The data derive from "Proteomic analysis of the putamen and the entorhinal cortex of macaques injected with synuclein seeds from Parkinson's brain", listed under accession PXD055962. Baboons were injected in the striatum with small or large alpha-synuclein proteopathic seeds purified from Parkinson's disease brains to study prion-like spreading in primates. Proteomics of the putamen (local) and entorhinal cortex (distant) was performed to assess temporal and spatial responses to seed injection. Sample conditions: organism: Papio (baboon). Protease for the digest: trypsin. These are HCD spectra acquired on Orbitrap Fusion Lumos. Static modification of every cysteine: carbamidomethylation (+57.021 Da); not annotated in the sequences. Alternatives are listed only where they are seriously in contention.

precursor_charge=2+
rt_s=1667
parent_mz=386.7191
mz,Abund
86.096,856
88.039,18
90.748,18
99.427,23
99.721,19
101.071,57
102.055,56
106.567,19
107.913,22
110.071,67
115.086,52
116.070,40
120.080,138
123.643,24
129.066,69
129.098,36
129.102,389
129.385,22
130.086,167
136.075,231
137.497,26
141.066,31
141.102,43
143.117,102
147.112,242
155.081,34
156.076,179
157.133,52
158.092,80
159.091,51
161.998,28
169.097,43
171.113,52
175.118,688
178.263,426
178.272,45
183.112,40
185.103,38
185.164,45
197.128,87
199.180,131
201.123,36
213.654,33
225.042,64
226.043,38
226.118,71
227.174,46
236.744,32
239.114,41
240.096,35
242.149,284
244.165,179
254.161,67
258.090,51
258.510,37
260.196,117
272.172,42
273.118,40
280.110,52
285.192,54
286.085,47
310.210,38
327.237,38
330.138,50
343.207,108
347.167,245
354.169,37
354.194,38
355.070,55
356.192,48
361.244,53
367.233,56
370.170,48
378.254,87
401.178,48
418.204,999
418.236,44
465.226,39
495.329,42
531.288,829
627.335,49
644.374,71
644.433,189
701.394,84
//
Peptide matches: {"AGLLAGDR": 0.99}
Mods: none | Mass error: -0.3 ppm | Matched intensity: 50% | From protein: Na(+)/H(+) exchange regulatory cofactor NHE-RF (NHERF1, A0A096NSQ7) | Residues: 51-58 | Neutral mass: 771.424 Da
Fragment ions: 86.096: immonium L/I | 88.039: immonium D | 101.071: a2 | 129.066: b2 | 143.117: internal GL-CO | 158.092: y1-NH3 | 171.113: internal GL | 175.118: y1 | 199.180: internal LL-CO | 227.174: internal LL | 242.149: b3 | 273.118: y2-NH3 | 330.138: y3-NH3 | 347.167: y3 | 401.178: y4-NH3 | 418.204: y4 | 531.288: y5 | 644.374: y6 | 701.394: y7